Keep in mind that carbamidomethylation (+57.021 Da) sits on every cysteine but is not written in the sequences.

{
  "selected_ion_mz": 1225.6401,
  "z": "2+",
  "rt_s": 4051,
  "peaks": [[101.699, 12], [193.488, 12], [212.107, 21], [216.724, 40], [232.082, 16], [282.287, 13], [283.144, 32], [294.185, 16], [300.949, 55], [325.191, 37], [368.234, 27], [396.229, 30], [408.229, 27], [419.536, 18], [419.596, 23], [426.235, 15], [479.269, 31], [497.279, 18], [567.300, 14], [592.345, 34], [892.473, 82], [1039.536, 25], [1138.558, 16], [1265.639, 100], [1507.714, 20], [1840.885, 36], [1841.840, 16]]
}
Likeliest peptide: APNITIGYLNQPEFPLDSWFK, probability 0.99
Mods: none | From protein: 2-succinylbenzoate--CoA ligase (menE, A0AAW8R678) | Location: 340-360 | Species: Carnobacterium divergens | Measured neutral mass: 2449.266 Da | Order not shown by the fragments: A1-N3, I6-Q11, P12-E13, P15-D17, S18-W19, F20-K21
Annotated peaks:
294.185 → y2
567.300 → y4
892.473 → y7
1039.536 → y8
1265.639 → y10
283.144 → b3
396.229 → b4
497.279 → b5
479.269 → b5-H2O
368.234 → a4
212.107 → internal PN
325.191 → internal PNI

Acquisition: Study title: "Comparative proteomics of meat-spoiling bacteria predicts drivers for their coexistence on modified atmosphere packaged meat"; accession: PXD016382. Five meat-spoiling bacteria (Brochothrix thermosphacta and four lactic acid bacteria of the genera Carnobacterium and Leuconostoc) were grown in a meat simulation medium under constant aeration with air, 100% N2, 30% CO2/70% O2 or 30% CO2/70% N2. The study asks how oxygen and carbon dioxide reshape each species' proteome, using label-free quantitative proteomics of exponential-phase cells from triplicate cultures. Sample details: material: bacterial cells; medium: meat simulation medium; time: exponential growth phase. Cleavage enzyme: trypsin. Spectra were recorded on Q Exactive HF-X using HCD fragmentation.